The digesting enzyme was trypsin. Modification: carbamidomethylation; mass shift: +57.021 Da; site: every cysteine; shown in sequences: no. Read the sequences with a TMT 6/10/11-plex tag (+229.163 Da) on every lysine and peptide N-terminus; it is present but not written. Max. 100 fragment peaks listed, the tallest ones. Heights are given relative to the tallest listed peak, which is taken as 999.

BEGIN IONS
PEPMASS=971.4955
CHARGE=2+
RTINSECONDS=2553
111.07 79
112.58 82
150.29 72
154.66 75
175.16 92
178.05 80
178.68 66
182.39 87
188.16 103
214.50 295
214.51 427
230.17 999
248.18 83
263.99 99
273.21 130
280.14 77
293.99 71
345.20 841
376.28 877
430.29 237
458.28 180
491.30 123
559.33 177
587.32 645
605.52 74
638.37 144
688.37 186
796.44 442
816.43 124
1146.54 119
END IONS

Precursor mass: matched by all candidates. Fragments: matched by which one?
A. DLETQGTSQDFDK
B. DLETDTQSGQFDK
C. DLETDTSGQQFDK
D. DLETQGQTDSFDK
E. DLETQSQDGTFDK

Option E.

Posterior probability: 0.99
Explained peaks:
mz,ion
230.17,cleaved tag
345.20,b1
376.28,y1
430.29,a2
458.28,b2
491.30,y2
559.33,a3
587.32,b3
638.37,y3
688.37,b4
796.44,y5
816.43,b5
1146.54,b8